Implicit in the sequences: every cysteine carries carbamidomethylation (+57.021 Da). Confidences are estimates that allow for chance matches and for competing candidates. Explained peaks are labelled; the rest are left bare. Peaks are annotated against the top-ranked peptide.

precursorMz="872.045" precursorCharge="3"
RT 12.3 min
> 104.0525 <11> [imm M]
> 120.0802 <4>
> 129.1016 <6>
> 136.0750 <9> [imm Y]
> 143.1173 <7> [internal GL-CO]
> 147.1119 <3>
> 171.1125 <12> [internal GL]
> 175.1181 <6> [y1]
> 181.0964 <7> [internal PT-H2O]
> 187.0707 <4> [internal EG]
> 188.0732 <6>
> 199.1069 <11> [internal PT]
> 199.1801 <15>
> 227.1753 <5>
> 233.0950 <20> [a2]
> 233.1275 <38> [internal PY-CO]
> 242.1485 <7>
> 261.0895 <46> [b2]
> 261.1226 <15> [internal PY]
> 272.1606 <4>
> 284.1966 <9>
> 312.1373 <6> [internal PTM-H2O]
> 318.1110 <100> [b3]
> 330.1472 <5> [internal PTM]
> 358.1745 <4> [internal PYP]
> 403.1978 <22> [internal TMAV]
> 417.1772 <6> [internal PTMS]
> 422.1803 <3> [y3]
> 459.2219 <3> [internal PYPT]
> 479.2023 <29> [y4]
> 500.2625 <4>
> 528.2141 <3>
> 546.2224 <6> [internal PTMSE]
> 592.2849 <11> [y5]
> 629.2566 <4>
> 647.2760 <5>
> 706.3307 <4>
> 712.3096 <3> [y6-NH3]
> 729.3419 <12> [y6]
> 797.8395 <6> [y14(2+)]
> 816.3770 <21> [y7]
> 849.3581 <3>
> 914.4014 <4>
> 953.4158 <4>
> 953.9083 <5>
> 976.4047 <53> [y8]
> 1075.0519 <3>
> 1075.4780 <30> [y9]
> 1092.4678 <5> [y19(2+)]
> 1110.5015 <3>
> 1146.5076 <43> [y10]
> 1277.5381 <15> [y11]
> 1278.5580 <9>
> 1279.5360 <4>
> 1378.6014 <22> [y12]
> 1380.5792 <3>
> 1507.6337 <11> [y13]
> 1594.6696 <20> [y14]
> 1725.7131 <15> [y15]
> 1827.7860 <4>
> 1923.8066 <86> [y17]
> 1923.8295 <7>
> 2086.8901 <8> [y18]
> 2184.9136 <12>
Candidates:
  MEGLPYPTMSETMAVCSHLGSCR: firm, 99%
Formula: C107H172N30O36S5; Monoisotopic mass: 2613.1154 Da; Share of listed intensity explained: 84%; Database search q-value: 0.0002; Order not fixed by the main ion series: M1-E2, P7-T8, S21-C22

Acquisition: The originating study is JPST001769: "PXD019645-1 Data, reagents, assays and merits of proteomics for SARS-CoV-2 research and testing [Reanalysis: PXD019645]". The digestion used trypsin. The instrument was Orbitrap Fusion Lumos.